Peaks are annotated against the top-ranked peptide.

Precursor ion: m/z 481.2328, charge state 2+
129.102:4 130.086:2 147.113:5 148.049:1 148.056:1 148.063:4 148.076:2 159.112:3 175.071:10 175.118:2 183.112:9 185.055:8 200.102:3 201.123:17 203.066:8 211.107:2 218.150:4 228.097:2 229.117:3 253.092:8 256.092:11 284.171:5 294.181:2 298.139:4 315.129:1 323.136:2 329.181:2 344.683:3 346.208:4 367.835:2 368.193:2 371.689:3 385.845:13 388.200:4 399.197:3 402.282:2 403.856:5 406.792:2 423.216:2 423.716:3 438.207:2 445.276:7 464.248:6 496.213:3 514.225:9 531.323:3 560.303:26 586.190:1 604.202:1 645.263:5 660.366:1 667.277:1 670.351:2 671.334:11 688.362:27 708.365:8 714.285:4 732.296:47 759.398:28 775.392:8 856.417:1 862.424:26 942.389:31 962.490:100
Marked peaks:
y1 +K 147.113
y2 +A 218.150
y3 +Q 346.208
y4 +V 445.276
y5 +D 560.303
y6 +Q 688.362
y6++ 344.683
y7 +A 759.398
y8++ +S 423.716
b2 +DS 203.066
y1-H2O 129.102
y1-NH3 130.086
y2-NH3 201.123
y3-NH3 329.181
y6-H2O 670.351
y6-NH3 671.334
y7-NH3++ 371.689
b2-H2O 185.055
b3-H2O 256.092
a2 175.071
internal AQD 315.129
Top hit: DSAQDVQAK [0.99]
Mods: none; Chemical formula: C38H64N12O17; Precursor mass error: -0.2 ppm; Matched intensity: 35%; Bond coverage: 8 of 8; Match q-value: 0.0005; Source protein: Protein flightless-1 homolog (Flii, Q9JJ28); Measured neutral mass: 960.451 Da; Order not shown by the fragments: none

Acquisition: The biological source of the sample is Mus musculus. The study identifies proteins interacting with the coinhibitory receptor PD-1 in primary mouse CD4+ effector T cells by affinity purification of endogenously Twin-Strep-tagged PD-1 followed by mass spectrometry. Cells from PD-1-OST knock-in mice and from wild-type control mice were left unstimulated or treated with pervanadate for 2, 5 or 15 min, in three independent biological replicates. Short-term expanded CD4+ T cells were lysed in n-dodecyl-β-maltoside buffer. Affinity purification was on Strep-Tactin beads with D-biotin elution, then tryptic digestion. Analysis was on an Orbitrap Fusion Lumos using DDA HCD for the spectral library and SWATH-MS for quantification. Sample details: material: CD4+ effector T cells; extract: Strep-Tactin affinity purification of PD-1 complexes. Cleaved with trypsin. Data acquired on Orbitrap Fusion Lumos. The peak lists were processed by MaxQuant, which moves fragments of known charge to their 1+ m/z.